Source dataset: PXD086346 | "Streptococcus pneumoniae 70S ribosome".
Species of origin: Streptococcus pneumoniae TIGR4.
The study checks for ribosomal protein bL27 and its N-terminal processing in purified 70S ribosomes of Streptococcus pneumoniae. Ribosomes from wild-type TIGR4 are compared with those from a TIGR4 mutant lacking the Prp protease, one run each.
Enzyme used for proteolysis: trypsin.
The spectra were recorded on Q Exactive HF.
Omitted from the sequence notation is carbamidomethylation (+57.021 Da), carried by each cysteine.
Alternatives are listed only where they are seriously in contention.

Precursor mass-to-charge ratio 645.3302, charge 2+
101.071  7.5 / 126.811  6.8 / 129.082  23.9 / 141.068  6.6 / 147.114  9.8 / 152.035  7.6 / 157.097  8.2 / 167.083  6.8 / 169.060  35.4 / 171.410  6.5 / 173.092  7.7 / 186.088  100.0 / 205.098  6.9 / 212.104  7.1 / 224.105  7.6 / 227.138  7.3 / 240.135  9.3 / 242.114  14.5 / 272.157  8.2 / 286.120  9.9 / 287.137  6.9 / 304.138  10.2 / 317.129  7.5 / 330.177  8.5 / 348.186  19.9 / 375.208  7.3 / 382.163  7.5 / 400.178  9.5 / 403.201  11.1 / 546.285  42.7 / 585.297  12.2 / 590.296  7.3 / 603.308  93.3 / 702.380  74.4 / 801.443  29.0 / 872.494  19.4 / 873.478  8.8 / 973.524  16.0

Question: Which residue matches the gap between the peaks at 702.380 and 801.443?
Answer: The gap comes to 99.063. The residue that fits is valine (V), residue mass 99.068.

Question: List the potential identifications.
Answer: GQMTAVVGPTGSGK (prob. 0.99)

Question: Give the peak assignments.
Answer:
  101.071 imm(Q)
  147.114 y1
  157.097 int VG
  169.060 b2-NH3
  173.092 int TA
  186.088 b2
  317.129 b3
  330.177 y4-H2O
  348.186 y4
  403.201 int MTAV
  546.285 y6
  585.297 y7-H2O
  603.308 y7
  702.380 y8
  801.443 y9
  872.494 y10
  973.524 y11

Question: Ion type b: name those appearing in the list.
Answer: b2 and b3.